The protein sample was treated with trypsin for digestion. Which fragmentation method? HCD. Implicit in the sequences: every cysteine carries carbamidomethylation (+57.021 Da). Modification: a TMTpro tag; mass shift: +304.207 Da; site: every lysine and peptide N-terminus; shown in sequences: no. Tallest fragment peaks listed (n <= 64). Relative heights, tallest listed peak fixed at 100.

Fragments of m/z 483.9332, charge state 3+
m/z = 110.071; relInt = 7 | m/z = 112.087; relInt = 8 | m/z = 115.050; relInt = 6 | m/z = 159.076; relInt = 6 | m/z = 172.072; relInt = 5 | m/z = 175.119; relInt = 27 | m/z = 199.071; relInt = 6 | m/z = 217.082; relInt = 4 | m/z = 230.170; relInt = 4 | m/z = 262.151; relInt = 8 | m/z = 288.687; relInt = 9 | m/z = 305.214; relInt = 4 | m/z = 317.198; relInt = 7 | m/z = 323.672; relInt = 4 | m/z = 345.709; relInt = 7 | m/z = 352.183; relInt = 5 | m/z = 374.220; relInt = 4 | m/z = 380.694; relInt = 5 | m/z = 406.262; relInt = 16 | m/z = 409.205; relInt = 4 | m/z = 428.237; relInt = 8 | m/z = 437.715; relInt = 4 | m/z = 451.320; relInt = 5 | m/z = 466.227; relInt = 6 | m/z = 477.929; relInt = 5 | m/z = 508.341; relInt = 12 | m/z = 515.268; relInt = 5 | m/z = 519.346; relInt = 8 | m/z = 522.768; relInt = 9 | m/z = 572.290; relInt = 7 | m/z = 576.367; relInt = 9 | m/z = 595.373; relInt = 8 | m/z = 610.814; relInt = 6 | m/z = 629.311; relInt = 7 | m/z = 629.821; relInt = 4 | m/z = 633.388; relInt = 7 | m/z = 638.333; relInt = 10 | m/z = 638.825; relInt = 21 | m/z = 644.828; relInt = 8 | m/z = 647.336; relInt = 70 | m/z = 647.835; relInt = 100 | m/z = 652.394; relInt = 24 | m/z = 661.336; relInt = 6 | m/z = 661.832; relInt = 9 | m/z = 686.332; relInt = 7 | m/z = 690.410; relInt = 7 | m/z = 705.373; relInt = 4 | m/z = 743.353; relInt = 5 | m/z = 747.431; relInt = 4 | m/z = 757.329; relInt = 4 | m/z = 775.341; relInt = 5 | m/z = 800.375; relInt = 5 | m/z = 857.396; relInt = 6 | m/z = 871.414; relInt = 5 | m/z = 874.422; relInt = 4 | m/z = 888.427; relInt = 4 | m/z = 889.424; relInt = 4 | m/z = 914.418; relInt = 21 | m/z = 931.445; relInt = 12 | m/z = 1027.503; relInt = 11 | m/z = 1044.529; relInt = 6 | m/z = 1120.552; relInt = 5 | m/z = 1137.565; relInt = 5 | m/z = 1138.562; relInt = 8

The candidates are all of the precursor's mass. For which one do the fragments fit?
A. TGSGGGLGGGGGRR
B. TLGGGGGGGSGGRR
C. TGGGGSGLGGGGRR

Final answer: B, TLGGGGGGGSGGRR. A count of matched b and y ions gives 5 for A, 17 for B and 5 for C.

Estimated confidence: 99%
Identified fragments: 112.087 is R-NH3 immonium, 172.072 is internal-GGG, 175.119 is y1, 305.214 is intact tag, 323.672 is y7++, 352.183 is y8++, 380.694 is y9++, 406.262 is b1, 409.205 is y10++, 428.237 is y4-NH3, 437.715 is y11++, 466.227 is y12++, 477.929 is p-H2O+++, 515.268 is y5-NH3, 519.346 is b2, 522.768 is y13++, 572.290 is y6-NH3, 576.367 is b3, 629.311 is y7-NH3, 629.821 is b13-NH3++, 633.388 is b4, 686.332 is y8-NH3, 690.410 is b5, 743.353 is y9-NH3, 747.431 is b6, 800.375 is y10-NH3, 857.396 is y11-NH3, 874.422 is y11, 914.418 is y12-NH3, 931.445 is y12, 1027.503 is y13-NH3, 1044.529 is y13